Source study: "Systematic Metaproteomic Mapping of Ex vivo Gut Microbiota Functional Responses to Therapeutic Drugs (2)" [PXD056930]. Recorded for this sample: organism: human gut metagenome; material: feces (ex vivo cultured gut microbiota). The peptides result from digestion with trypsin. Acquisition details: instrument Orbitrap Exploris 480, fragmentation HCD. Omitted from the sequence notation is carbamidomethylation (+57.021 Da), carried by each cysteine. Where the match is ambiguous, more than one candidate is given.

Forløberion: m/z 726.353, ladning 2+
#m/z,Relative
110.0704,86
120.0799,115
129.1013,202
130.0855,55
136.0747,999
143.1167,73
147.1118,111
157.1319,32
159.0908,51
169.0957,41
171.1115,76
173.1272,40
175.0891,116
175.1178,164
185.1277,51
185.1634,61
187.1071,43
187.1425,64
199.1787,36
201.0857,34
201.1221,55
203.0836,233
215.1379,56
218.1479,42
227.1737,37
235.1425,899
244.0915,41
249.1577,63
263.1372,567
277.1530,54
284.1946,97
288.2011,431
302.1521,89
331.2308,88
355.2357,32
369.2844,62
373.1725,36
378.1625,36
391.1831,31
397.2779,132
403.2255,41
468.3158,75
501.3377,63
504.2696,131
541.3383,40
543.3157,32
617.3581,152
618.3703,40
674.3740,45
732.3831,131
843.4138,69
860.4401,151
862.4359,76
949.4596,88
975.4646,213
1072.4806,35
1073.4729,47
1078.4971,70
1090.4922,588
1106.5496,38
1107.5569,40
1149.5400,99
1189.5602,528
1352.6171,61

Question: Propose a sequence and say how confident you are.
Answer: VYVDDQDLTDLR - 99%

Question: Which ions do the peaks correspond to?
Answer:
  175.1178 y1
  288.2011 y2
  403.2255 y3
  504.2696 y4
  617.3581 y5
  732.3831 y6
  860.4401 y7
  975.4646 y8
  1090.4922 y9
  1189.5602 y10
  1352.6171 y11
  263.1372 b2
  843.4138 y7-NH3
  1072.4806 y9-H2O
  1073.4729 y9-NH3
  235.1425 a2
  187.1425 internal-LT-CO
  215.1379 internal-LT
  244.0915 internal-DQ
  378.1625 internal-YVD
  136.0747 immonium Y

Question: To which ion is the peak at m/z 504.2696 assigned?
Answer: The identity of the m/z 504.2696 peak is y4: the last 4 residues (TDLR), charge 1+.

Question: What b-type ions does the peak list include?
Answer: b2.

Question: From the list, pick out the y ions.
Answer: y1, y2, y3, y4, y5, y6, y7, y8, y9, y10 and y11.